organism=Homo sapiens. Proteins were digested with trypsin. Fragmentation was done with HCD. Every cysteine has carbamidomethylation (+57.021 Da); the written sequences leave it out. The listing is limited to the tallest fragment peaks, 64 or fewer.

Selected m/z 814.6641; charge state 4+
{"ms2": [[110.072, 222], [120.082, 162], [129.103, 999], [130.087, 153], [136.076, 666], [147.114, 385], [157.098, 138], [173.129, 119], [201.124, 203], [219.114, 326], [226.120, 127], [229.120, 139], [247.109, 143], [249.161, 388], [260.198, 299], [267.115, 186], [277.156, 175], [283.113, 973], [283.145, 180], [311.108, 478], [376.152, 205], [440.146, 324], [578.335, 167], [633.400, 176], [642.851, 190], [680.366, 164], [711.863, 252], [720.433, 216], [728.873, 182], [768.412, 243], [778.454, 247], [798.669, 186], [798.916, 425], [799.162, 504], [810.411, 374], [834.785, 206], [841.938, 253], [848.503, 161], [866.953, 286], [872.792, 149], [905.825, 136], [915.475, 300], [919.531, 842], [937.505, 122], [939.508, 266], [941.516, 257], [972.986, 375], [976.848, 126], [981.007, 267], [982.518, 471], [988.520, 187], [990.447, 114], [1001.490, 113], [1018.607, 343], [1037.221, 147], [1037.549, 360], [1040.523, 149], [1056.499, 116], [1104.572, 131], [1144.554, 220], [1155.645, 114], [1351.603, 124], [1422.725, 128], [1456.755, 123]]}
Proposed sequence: M(ox)YETVDEGLKIEVLYGDEHVAQSPYILK
Confidence: almost certain
Mods: oxidation on M1
Molecular formula: C147H227N33O48S
Calculated monoisotopic mass: 3254.6057 Da
Precursor mass error: +6.6 ppm
Backbone bonds with an ion: 18 of 27
Residues whose order the peaks leave open: M1-Y2, D6-K10, E12-V13, G16-D17, P24-I26
Fragment ions: y1 at 147.114; y2 at 260.198; y5 at 633.400; y6 at 720.433; y7 at 848.503; y8 at 919.531; y9 at 1018.607; y10 at 1155.645; y10²⁺ at 578.335; y11²⁺ at 642.851; y13 at 1456.755; y13²⁺ at 728.873; y14²⁺ at 810.411; y15²⁺ at 866.953; y17²⁺ at 981.007; y18²⁺ at 1037.549; y23³⁺ at 872.792; y24³⁺ at 905.825; y25³⁺ at 939.508; y26³⁺ at 982.518; b2 at 311.108; b3 at 440.146; y1-H2O at 129.103; y1-NH3 at 130.087; b2-CH4SO at 247.109; b3-CH4SO at 376.152; b9-CH4SO at 990.447; a2 at 283.113; parent-CH4SO⁴⁺ at 798.669; internal TV-CO at 173.129; internal TV at 201.124; internal EV at 229.120; internal LY-CO at 249.161; internal LY at 277.156; imm. H at 110.072; imm. Y at 136.076; parent-CH4SO⁴⁺ iso1 at 798.916; parent-CH4SO⁴⁺ iso2 at 799.162